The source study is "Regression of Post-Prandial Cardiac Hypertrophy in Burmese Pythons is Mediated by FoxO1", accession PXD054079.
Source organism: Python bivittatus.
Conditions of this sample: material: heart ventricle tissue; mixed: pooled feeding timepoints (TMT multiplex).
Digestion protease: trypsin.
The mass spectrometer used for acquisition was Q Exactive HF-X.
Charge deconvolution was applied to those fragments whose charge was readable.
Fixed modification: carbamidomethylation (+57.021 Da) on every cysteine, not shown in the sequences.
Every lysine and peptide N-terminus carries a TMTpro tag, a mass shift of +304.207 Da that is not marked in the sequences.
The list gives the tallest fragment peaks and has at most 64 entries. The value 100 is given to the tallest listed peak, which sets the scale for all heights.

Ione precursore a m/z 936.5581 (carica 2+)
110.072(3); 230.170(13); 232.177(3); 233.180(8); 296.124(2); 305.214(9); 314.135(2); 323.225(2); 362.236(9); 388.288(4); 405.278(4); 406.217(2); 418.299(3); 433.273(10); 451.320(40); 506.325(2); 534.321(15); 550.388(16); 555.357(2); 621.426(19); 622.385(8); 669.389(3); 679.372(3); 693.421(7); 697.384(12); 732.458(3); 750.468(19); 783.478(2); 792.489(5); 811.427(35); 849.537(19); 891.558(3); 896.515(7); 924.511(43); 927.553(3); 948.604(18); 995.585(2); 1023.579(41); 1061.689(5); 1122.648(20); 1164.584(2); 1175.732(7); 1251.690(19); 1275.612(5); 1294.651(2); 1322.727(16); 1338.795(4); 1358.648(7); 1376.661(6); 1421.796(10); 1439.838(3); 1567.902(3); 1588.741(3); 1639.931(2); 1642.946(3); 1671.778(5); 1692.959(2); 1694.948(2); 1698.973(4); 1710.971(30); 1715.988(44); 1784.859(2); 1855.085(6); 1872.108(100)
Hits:
1) GATYNIVVEAVK (confidence 99%)
Modifications: only the fixed ones
Share of listed intensity explained: 72%
Backbone bonds with an ion: 11 of 11
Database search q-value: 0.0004
Protein match: Fibronectin (FN1, A0A9F5IAW4)
Location: 2254-2265
Taxon: Python bivittatus
Stretches of unproven order: none
Ions assigned:
451.320,y1+
550.388,y2+
621.426,y3+
750.468,y4+
849.537,y5+
948.604,y6+
1061.689,y7+
1175.732,y8+
1338.795,y9+
1439.838,y10+
362.236,b1+
433.273,b2+
534.321,b3+
697.384,b4+
811.427,b5+
924.511,b6+
1023.579,b7+
1122.648,b8+
1251.690,b9+
1322.727,b10+
1421.796,b11+
732.458,y4-H2O+
679.372,b4-H2O+
405.278,a2+
506.325,a3+
669.389,a4+
896.515,a6+
995.585,a7+
927.553,prec-H2O++
1872.108,prec+
305.214,intact tag